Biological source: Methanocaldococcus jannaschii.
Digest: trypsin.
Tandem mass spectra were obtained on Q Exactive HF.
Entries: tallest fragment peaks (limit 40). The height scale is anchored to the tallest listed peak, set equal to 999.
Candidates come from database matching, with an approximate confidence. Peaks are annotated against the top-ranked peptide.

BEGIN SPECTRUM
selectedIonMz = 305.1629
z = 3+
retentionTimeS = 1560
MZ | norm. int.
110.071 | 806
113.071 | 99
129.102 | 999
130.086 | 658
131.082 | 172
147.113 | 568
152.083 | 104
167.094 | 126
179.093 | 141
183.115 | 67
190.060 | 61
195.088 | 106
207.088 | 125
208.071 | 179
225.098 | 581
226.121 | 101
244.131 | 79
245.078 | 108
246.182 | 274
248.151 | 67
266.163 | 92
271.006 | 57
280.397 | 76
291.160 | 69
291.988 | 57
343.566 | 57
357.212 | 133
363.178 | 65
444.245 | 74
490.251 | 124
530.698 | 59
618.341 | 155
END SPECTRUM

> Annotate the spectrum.
147.113 is y1 +K, 246.182 is y2 +V, 490.251 is y4 +DE, 618.341 is y5 +K, 129.102 is y1-H2O, 130.086 is y1-NH3, 357.212 is y3-H2O, 131.082 is a2, 207.088 is int SH-H2O, 225.098 is int SH, 244.131 is int KD, 245.078 is int DE, 266.163 is int HK, 110.071 is imm. H

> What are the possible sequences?
ASHKDEVK (0.99)